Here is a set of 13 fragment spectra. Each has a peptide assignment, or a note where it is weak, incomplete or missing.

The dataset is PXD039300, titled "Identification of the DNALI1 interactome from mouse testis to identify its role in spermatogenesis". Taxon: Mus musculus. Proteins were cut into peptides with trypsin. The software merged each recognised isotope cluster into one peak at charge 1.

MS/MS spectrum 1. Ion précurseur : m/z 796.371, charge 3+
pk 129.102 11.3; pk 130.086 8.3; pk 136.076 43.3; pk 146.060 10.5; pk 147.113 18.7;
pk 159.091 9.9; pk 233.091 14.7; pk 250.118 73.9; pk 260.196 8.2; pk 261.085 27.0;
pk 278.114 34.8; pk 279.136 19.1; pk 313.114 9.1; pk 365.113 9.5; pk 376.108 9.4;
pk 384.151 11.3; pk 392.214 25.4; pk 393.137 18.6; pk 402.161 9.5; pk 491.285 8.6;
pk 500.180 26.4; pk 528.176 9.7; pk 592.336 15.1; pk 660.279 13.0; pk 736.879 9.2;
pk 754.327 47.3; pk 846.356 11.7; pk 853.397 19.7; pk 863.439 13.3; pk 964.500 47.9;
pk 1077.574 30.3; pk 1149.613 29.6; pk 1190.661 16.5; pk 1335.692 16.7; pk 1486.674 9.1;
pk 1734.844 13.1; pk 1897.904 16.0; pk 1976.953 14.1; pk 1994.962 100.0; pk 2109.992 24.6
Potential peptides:
#1 NWYYFDYWGQGTTLTVSSAK (0.85)
#2 other (0.15)
Cleavages seen: 6 of 19
Taxon: Mus musculus
Specificity: one end was not made by the enzyme
Peak annotations: 129.102 [y1-H2O]; 130.086 [y1-NH3]; 136.076 [imm(Y)]; 147.113 [y1]; 159.091 [imm(W)]; 392.214 [y4]; 491.285 [y5]; 592.336 [y6]; 660.279 [WYYF internal]; 1149.613 [y12]; 1335.692 [y13]

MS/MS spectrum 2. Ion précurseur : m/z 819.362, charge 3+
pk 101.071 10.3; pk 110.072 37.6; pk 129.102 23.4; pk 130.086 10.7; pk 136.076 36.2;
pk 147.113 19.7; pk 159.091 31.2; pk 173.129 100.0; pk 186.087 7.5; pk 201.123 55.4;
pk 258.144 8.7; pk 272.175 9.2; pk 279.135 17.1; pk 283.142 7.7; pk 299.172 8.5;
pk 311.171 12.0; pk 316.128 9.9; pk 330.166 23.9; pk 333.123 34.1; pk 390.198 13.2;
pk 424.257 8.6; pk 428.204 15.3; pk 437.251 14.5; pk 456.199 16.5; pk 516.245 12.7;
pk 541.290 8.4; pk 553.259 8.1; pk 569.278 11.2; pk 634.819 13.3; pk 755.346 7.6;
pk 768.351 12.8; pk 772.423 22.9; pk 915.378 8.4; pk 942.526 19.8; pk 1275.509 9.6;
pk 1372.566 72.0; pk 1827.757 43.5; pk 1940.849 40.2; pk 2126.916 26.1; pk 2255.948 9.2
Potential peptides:
#1 SLEWIGNFHPYNDDTNYNEK (0.75)
#2 other (0.25)
Peak annotations: 110.072 [imm(H)]; 129.102 [y1-H2O]; 130.086 [y1-NH3]; 136.076 [imm(Y)]; 147.113 [y1]; 159.091 [imm(W)]; 173.129 [a2]; 201.123 [b2]; 258.144 [y2-H2O]; 316.128 [EW internal]; 330.166 [b3]; 390.198 [y3]; 456.199 [GNFH internal]; 516.245 [b4]; 553.259 [y4]; 768.351 [y6]; 1275.509 [y10]; 1372.566 [y11]; 1827.757 [y15]; 1940.849 [y16]; 2126.916 [y17]; 2255.948 [y18]

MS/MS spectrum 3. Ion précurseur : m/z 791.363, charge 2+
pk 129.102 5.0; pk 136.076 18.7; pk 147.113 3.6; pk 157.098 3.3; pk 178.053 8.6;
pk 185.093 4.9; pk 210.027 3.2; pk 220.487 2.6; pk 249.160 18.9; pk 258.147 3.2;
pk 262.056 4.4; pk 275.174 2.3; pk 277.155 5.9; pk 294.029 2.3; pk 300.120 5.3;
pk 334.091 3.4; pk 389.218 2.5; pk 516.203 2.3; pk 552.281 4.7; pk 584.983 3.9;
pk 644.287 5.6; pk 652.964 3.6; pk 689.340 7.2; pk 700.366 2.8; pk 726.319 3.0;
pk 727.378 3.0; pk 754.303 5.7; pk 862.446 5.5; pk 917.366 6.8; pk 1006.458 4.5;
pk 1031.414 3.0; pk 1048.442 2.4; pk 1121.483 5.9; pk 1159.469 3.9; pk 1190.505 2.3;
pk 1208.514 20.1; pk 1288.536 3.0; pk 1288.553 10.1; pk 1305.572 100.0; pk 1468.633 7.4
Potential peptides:
#1 IYPSDSETHYNQK (0.99)
Cleavages seen: 10 of 12
Specificity: one end was not made by the enzyme
Peak annotations: 129.102 [y1-H2O]; 136.076 [imm(Y)]; 147.113 [y1]; 157.098 [PS-CO internal]; 185.093 [PS internal]; 249.160 [a2]; 258.147 [y2-NH3]; 275.174 [y2]; 277.155 [b2]; 300.120 [PSD internal]; 389.218 [y3]; 552.281 [y4]; 644.287 [y11-H2O(2+)]; 689.340 [y5]; 726.319 [y12-NH3(2+)]; 1006.458 [y8]; 1121.483 [y9]; 1190.505 [y10-H2O]; 1208.514 [y10]; 1288.536 [y11-NH3]; 1305.572 [y11]; 1468.633 [y12]

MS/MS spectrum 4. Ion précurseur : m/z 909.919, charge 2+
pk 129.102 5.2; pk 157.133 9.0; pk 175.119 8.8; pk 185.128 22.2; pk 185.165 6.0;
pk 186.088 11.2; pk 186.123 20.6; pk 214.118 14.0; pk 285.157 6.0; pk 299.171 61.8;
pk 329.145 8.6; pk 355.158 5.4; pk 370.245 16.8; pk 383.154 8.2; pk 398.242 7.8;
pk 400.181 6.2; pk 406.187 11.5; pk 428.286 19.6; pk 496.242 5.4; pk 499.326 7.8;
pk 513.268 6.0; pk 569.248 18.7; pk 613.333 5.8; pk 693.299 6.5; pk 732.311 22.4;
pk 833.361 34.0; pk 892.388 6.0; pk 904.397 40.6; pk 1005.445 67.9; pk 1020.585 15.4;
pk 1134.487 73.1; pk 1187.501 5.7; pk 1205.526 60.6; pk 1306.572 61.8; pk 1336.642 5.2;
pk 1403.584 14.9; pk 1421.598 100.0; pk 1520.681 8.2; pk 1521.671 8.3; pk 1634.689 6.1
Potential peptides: unknown

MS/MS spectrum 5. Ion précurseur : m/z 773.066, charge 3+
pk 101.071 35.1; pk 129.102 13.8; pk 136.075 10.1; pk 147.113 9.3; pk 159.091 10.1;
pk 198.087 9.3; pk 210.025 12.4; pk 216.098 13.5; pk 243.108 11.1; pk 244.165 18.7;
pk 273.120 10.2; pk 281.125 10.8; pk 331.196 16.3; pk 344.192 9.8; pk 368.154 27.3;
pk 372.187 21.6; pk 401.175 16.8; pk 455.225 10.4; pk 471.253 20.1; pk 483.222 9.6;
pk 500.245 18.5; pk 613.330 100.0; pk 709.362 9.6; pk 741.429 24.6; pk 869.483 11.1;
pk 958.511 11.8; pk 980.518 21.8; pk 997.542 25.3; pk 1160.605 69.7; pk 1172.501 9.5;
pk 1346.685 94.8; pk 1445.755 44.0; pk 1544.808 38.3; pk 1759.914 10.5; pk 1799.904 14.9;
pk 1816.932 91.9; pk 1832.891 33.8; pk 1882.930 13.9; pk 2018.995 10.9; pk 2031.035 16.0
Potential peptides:
#1 ASQNVRTAVAWYQQTPGQSPK (0.40)
#2 other (0.60)
Peak annotations: 101.071 [imm(Q)]; 129.102 [y1-H2O]; 136.075 [imm(Y)]; 147.113 [y1]; 159.091 [imm(W)]; 244.165 [y2]; 273.120 [GQS internal]; 331.196 [y3]; 401.175 [b4]; 455.225 [QQTP internal]; 483.222 [b5-NH3]; 500.245 [b5]; 613.330 [y6]; 980.518 [b10-H2O]; 1799.904 [y16-H2O]; 2031.035 [y18]

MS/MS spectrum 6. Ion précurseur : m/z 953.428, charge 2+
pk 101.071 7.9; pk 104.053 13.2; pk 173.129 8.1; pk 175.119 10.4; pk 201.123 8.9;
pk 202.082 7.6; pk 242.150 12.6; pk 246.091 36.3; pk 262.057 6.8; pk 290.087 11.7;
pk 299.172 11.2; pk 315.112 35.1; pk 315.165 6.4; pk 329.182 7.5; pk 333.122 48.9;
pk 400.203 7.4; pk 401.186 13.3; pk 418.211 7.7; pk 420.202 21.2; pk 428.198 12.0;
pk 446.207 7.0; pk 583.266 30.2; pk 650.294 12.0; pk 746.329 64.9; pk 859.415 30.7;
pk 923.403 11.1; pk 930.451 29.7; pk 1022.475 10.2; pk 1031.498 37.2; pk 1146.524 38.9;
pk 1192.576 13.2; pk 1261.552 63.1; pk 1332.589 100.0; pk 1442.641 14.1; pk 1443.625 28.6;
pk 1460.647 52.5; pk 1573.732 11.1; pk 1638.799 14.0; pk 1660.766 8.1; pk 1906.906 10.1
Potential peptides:
#1 MNSLQADDTAIYYC[+71.0371]AR (0.75)
#2 other (0.25)
Peak annotations: 101.071 [imm(Q)]; 104.053 [imm(M)]; 173.129 [SL-CO internal]; 175.119 [y1]; 201.123 [SL internal]; 202.082 [NS internal]; 242.150 [LQ internal]; 246.091 [b2]; 315.112 [b3-H2O]; 315.165 [NSL internal]; 329.182 [SLQ internal]; 333.122 [b3]; 418.211 [a4]; 420.202 [y3]; 428.198 [b4-H2O]; 446.207 [b4]; 583.266 [y4]; 746.329 [y5]; 859.415 [y6]; 930.451 [y7]; 1031.498 [y8]; 1146.524 [y9]; 1261.552 [y10]; 1332.589 [y11]; 1442.641 [y12-H2O]; 1443.625 [y12-NH3]; 1460.647 [y12]; 1573.732 [y13]; 1660.766 [y14]

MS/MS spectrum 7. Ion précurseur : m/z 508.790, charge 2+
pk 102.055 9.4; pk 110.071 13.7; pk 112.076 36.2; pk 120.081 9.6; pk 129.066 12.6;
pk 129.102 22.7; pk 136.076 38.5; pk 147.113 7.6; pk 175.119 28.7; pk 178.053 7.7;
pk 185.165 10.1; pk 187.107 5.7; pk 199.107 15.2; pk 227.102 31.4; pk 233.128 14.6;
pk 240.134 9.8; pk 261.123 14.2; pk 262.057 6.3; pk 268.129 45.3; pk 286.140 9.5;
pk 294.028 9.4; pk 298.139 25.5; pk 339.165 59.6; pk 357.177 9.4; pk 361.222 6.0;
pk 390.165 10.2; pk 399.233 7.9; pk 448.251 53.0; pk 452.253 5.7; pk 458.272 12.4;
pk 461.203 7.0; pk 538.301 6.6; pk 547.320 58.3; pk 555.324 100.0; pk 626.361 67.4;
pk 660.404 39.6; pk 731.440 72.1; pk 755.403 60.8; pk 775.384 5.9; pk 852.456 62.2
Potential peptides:
#1 EK[+27.9949]ALVSSVR (0.85)
#2 [+27.9949]-EKALVSSVR (0.05)
Localization is not certain.
Cleavages seen: 6 of 8
Taxon: Mus musculus
Peak annotations, assuming the first: 102.055 [a1]; 175.119 [y1]; 268.129 [b2-H2O]; 286.140 [b2]; 339.165 [b3-H2O]; 357.177 [b3]; 361.222 [y3]; 448.251 [y4]; 452.253 [b4-H2O]; 547.320 [y5]; 660.404 [y6]; 731.440 [y7]

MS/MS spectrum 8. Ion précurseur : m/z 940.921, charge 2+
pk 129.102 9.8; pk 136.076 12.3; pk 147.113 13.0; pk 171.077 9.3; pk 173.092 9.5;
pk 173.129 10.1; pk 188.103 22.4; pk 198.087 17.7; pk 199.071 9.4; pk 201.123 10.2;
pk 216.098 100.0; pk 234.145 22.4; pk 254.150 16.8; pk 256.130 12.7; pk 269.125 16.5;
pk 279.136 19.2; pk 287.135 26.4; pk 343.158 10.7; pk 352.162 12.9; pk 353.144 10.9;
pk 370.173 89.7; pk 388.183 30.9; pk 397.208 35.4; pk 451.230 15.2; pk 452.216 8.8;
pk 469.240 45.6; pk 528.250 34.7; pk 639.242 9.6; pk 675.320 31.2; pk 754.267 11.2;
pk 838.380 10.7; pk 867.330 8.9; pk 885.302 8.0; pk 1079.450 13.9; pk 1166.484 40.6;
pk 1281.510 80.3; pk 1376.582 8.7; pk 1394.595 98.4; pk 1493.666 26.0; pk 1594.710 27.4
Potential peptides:
#1 NTATVLDSD[-18.0106]GSYFMYSK (0.50)
#2 NTATVLDSDGS[-18.0106]YFMYSK (0.40)
#3 other (0.10)
Localization is not certain.
Peak annotations, assuming the first: 129.102 [y1-H2O]; 136.076 [imm(Y)]; 147.113 [y1]; 173.092 [TA internal]; 173.129 [TV-CO internal]; 188.103 [a2]; 198.087 [b2-H2O]; 199.071 [b2-NH3]; 201.123 [TV internal]; 216.098 [b2]; 234.145 [y2]; 269.125 [b3-H2O]; 287.135 [b3]; 370.173 [b4-H2O]; 388.183 [b4]; 397.208 [y3]; 469.240 [b5-H2O]; 528.250 [y4]; 675.320 [y5]; 838.380 [y6]; 1079.450 [y9]; 1166.484 [y10]; 1281.510 [y11]; 1376.582 [y12-H2O]; 1394.595 [y12]; 1493.666 [y13]; 1594.710 [y14]

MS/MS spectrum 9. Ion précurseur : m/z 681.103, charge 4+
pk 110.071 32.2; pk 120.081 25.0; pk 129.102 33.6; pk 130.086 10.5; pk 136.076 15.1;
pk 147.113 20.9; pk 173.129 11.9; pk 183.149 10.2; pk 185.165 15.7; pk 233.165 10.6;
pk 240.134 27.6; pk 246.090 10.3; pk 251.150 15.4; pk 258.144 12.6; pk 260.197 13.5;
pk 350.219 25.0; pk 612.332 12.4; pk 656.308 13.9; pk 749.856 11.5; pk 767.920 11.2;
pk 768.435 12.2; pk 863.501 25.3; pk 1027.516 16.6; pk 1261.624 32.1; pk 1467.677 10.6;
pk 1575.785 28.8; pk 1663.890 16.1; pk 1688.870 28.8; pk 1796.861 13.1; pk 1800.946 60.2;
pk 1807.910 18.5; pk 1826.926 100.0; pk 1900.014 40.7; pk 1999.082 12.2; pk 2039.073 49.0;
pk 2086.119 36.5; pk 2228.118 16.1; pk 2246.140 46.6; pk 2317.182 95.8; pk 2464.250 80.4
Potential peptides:
#1 GSLFAC[+57.0215]SVVHEGLHNHLTTK[+57.0215]TISR (0.35)
#2 other (0.65)
Peak annotations: 110.071 [imm(H)]; 120.081 [imm(F)]; 240.134 [b3-H2O]; 251.150 [LH internal]; 258.144 [b3]; 767.920 [y13(2+)]; 863.501 [y7]; 1663.890 [y14]; 1800.946 [y15]; 1900.014 [y16]; 1999.082 [y17]; 2086.119 [y18]; 2228.118 [b20-H2O]; 2317.182 [y20]; 2464.250 [y21]

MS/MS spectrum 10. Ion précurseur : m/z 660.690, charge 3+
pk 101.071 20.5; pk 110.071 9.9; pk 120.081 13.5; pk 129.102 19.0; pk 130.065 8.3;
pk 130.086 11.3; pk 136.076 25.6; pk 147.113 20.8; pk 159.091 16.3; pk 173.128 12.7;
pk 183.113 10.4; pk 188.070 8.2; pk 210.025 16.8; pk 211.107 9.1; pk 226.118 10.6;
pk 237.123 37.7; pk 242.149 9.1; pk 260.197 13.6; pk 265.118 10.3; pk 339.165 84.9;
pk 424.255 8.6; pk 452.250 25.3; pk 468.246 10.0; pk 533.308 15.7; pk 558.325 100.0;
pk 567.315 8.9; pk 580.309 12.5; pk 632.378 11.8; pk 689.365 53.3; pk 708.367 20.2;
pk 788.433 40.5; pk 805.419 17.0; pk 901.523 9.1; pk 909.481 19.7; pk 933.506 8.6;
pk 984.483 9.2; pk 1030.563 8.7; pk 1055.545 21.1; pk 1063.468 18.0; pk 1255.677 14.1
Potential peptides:
#1 QVQLQQPGAELVMPGASVK (0.90)
Cleavages seen: 7 of 18
Taxon: Mus musculus
Specificity: one end was not made by the enzyme
Peak annotations: 101.071 [a1]; 129.102 [y1-H2O]; 130.086 [y1-NH3]; 147.113 [y1]; 211.107 [b2-NH3]; 226.118 [QP internal]; 242.149 [QL internal]; 339.165 [b3-NH3]; 452.250 [b4-NH3]; 468.246 [PGAEL internal]; 558.325 [y6]; 567.315 [PGAELV internal]; 580.309 [b5-NH3]; 689.365 [y7]; 708.367 [b6-NH3]; 788.433 [y8]; 805.419 [b7-NH3]; 901.523 [y9]; 1030.563 [y10]; 1255.677 [y13]

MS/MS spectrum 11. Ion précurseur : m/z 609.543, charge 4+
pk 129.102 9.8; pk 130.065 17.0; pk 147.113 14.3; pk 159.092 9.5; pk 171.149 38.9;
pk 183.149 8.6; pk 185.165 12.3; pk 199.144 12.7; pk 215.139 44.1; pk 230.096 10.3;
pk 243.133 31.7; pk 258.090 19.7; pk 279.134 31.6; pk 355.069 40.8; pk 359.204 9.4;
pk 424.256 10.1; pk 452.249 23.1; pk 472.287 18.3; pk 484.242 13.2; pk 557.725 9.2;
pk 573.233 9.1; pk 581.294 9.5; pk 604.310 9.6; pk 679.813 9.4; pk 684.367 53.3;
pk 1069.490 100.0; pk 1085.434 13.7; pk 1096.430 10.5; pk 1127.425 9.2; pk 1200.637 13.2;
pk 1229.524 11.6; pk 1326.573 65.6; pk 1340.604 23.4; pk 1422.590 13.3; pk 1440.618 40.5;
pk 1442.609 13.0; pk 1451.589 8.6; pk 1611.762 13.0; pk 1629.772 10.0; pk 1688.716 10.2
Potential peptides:
#1 LEPSGPISTINPC[+57.0215]PPC[+57.0215]KE[+14.0157]C[+57.0215]HK (0.30)
#2 LEPSGPISTINPC[+57.0215]PPC[+57.0215]K[+14.0157]EC[+57.0215]HK (0.10)
#3 other (0.60)
Localization is not certain.
Peak annotations, assuming the first: 129.102 [y1-H2O]; 147.113 [y1]; 215.139 [a2]; 230.096 [PC[+57.0215]-CO internal]; 243.133 [b2]; 258.090 [PC[+57.0215] internal]; 452.249 [PSGPI internal]; 484.242 [b5]; 581.294 [b6]; 1069.490 [y8]; 1229.524 [y9]; 1326.573 [y10]; 1440.618 [y11]

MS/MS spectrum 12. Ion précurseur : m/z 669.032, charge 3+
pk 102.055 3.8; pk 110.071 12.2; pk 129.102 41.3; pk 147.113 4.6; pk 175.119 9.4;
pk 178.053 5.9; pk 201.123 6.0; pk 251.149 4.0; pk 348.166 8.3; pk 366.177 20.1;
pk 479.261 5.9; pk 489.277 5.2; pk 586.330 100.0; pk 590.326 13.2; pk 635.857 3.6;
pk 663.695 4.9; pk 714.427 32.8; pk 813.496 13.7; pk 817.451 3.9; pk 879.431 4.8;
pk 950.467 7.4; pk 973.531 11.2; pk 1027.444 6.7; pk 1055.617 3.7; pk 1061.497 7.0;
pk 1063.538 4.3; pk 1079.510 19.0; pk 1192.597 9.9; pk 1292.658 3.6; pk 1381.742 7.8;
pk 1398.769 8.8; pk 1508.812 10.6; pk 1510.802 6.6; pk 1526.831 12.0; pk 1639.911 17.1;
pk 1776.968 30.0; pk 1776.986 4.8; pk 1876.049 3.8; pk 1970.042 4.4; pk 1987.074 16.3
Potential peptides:
#1 QAYLQQSGAELVRPGASVK with an M+3 precursor (0.90)
Cleavages seen: 8 of 18
Taxon: Mus musculus
Peak annotations: 102.055 [imm(E)]; 129.102 [y1-H2O]; 147.113 [y1]; 635.857 [y13(2+)]; 714.427 [y7]; 813.496 [y8]; 1055.617 [y10]; 1381.742 [y14-NH3]; 1398.769 [y14]; 1508.812 [y15-H2O]; 1526.831 [y15]; 1639.911 [y16]

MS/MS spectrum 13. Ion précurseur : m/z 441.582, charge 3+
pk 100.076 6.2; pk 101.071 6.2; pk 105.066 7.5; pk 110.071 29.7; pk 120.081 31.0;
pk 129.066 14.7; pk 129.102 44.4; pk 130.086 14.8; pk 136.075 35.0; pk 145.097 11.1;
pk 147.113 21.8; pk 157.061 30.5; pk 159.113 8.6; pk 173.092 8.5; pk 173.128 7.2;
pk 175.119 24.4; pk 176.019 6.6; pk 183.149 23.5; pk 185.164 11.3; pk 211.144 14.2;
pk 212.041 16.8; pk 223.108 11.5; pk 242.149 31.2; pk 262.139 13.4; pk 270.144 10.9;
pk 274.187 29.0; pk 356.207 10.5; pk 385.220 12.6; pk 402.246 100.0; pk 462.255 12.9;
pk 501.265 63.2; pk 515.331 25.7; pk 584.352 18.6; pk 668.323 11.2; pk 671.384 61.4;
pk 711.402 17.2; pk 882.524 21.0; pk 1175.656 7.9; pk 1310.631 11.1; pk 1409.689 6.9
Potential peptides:
#1 FK[+57.0215]DKATLTVDK (0.15)
#2 FKDK[+57.0215]ATLTVDK (0.15)
#3 other (0.70)
Localization is not certain.
Peak annotations, assuming the first: 120.081 [imm(F)]; 129.102 [y1-H2O]; 130.086 [y1-NH3]; 147.113 [y1]; 262.139 [y2]; 462.255 [y4]; 1175.656 [y10]